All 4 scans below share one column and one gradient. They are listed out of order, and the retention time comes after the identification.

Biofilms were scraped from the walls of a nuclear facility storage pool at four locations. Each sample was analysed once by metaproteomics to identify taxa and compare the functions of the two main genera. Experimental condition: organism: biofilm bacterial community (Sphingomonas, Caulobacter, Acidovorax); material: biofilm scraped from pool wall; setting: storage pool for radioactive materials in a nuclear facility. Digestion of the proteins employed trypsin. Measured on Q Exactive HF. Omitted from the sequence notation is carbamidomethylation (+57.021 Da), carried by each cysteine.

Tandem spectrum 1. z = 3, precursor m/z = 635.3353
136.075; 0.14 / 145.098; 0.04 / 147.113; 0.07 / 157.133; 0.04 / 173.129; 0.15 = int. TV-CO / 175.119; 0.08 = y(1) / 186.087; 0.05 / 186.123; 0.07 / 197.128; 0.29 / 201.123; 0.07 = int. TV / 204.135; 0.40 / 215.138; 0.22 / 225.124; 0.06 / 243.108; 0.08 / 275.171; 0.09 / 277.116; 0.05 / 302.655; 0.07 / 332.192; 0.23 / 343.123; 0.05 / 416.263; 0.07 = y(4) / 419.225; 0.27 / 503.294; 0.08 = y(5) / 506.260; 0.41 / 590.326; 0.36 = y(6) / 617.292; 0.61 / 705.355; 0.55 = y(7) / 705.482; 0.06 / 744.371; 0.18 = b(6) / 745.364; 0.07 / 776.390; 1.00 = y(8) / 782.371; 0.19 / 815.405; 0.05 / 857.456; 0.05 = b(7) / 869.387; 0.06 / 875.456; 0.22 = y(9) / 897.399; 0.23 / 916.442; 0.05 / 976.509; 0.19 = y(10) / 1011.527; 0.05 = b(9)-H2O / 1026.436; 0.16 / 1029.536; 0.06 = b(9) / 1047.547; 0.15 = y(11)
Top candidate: MNKQELIATVADSSGLAR
Match confidence: 99%
Other candidates: none found
Retention time: 45.6 min

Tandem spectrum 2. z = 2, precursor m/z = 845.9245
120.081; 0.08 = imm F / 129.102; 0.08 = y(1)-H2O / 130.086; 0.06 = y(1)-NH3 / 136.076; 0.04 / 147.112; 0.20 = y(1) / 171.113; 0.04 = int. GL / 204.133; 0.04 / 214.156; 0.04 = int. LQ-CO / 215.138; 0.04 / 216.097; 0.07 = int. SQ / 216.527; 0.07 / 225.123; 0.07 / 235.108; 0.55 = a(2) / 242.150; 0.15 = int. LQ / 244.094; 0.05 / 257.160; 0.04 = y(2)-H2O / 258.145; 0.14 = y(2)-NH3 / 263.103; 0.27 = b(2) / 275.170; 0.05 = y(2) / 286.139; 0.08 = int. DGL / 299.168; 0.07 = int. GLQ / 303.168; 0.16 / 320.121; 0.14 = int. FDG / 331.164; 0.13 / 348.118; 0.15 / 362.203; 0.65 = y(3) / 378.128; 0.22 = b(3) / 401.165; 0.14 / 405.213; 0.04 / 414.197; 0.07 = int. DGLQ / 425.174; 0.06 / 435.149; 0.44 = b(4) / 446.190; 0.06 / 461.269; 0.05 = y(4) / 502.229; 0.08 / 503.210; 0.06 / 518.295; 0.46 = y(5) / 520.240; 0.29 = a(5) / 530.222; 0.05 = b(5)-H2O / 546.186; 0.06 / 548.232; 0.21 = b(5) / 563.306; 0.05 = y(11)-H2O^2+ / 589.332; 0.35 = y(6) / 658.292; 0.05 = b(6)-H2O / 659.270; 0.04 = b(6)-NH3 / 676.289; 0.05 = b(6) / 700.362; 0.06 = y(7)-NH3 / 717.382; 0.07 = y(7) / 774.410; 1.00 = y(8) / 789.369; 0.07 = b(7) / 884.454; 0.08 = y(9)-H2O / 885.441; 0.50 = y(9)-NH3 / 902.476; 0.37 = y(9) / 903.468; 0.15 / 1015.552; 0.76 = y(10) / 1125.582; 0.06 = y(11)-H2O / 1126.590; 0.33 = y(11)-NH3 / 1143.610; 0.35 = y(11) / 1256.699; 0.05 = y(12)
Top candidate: DFDGLQLQGQAGVSQK
Match confidence: 99%
Other candidates: none found
Retention time: 46.1 min

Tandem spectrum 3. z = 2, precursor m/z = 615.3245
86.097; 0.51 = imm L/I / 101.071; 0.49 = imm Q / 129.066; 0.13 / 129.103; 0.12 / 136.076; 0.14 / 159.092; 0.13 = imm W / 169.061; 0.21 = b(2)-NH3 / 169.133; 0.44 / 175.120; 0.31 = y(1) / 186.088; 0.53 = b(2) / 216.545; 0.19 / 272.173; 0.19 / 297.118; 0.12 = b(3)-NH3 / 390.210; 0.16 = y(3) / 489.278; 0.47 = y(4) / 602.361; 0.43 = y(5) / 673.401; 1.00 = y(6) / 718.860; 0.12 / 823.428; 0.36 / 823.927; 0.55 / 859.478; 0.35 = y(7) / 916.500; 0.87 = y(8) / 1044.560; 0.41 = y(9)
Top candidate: GQQGWAIVNTR
Match confidence: 99%
Other candidates: none found
Retention time: 36.7 min

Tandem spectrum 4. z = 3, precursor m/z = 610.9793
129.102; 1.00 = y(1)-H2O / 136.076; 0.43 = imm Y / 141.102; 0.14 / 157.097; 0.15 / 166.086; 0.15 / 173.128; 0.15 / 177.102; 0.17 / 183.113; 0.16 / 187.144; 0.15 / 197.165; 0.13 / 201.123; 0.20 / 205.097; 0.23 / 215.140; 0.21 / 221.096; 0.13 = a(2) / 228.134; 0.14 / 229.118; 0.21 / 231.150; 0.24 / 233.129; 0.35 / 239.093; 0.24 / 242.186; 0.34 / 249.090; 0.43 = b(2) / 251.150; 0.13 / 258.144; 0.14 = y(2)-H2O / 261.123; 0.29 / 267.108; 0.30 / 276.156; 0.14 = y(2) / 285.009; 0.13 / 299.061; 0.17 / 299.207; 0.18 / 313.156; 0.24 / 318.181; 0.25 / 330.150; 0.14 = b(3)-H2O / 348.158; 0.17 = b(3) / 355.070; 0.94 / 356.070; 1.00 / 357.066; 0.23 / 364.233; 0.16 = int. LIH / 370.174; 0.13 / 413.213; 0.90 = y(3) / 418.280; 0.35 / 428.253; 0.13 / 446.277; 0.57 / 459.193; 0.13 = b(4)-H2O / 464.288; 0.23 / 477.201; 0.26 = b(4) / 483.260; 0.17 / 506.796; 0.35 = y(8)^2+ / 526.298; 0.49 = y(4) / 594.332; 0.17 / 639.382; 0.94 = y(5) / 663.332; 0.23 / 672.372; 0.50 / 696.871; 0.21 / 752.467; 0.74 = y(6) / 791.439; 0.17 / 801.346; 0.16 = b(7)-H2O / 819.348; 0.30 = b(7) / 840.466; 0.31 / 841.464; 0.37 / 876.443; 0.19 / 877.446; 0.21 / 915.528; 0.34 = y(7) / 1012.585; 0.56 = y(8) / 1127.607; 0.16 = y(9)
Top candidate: M(+15.99)TVELNDPYILIHEK
Match confidence: 99%
Other candidates: none found
Likely interfering peptide: KGELPFPAINVNDSVTK (3+, m/z 610.33): y(6) 663.332, b(6) 672.372, b(8) 840.466, y(8) 876.443
Retention time: 47.1 min